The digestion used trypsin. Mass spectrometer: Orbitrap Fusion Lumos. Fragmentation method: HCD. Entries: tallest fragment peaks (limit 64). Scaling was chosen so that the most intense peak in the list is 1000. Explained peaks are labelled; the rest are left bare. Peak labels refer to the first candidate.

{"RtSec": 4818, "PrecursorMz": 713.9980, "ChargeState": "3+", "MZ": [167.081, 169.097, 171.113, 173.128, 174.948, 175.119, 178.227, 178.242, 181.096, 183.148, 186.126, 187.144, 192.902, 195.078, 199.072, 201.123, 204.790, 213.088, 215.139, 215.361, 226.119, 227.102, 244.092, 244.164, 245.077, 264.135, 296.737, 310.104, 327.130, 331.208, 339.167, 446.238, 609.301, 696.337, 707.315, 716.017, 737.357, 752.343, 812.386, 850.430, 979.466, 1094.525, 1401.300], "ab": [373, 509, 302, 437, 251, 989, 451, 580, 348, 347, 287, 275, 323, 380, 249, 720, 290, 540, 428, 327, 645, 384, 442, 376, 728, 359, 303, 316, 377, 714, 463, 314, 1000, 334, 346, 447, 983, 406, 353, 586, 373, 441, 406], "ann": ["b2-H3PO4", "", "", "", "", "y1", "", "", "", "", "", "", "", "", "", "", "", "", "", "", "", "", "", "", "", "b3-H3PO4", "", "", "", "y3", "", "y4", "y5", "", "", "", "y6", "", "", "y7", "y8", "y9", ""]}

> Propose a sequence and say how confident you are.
{"S(+79.97)PPKWVDGVDEIQYDVGR": "99%"}

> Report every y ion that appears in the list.
y1, y3, y4, y5, y6, y7, y8 and y9.